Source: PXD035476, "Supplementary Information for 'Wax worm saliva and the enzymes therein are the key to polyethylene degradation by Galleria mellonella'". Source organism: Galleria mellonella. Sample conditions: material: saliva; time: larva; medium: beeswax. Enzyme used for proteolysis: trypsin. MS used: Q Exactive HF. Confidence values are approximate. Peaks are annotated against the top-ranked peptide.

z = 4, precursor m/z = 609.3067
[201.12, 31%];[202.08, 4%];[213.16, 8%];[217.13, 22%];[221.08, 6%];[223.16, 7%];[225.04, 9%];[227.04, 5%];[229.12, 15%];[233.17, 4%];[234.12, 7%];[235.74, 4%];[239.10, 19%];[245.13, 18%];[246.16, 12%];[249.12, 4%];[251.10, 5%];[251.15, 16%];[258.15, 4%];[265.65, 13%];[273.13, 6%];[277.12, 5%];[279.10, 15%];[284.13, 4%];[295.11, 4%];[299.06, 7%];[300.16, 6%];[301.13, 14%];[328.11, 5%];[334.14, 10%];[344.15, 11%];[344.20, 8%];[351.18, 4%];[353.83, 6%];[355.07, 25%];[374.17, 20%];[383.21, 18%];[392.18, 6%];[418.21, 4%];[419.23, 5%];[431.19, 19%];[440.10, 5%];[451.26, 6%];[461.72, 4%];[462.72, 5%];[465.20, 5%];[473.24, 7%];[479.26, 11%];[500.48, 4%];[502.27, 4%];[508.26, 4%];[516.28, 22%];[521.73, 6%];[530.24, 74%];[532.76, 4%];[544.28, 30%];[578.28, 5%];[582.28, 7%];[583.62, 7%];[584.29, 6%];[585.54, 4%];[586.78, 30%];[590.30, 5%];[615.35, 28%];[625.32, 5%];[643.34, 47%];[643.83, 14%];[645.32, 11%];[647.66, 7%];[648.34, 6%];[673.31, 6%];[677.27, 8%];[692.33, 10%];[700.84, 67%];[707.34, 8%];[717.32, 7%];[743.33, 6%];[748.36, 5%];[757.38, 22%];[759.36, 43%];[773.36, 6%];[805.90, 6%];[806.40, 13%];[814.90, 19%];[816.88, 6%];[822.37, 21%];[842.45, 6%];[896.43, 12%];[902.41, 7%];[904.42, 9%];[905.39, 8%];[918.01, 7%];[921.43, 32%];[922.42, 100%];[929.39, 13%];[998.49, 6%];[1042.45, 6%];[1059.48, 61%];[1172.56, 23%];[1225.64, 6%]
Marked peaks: 246.16 -> y2; 383.21 -> y3; 265.65 -> y4++; 645.32 -> y5; 759.36 -> y6; 922.42 -> y7; 461.72 -> y7++; 1059.48 -> y8; 530.24 -> y8++; 353.83 -> y8+++; 1172.56 -> y9; 586.78 -> y9++; 700.84 -> y11++; 757.38 -> y12++; 814.90 -> y13++; 896.43 -> y14++; 344.20 -> b3; 473.24 -> b4; 643.34 -> b6; 806.40 -> b7; 921.43 -> b8; 904.42 -> y7-H2O; 905.39 -> y7-NH3; 1042.45 -> y8-NH3; 521.73 -> y8-NH3++; 578.28 -> y9-NH3++; 692.33 -> y11-NH3++; 748.36 -> y12-H2O++; 805.90 -> y13-H2O++; 625.32 -> b6-H2O; 615.35 -> a6; 201.12 -> int. DL-CO; 217.13 -> int. PF-CO; 223.16 -> int. IH-CO; 229.12 -> int. DL; 245.13 -> int. PF; 249.12 -> int. FE-CO; 251.10 -> int. YD-CO; 251.15 -> int. IH; 273.13 -> int. HY-CO; 277.12 -> int. FE; 279.10 -> int. YD; 300.16 -> int. EGL; 301.13 -> int. HY; 334.14 -> int. FEG; 344.15 -> int. DLD; 374.17 -> int. PFE; 392.18 -> int. LYD; 431.19 -> int. PFEG; 479.26 -> int. DIIH; 544.28 -> int. PFEGL; 707.34 -> int. PFEGLY
Top hit: VPFEGLYDLDIIHYNDFHAR
Estimated confidence: 90%
PTMs: none
Formula: C114H160N28O32
Calculated mass: 2433.1753 Da
Share of listed intensity explained: 74%
Cleavages seen: 14 of 19
Peptide ends: one end was not made by the enzyme
Residues whose order the peaks leave open: V1-F3, G5-L6, D10-I11, A19-R20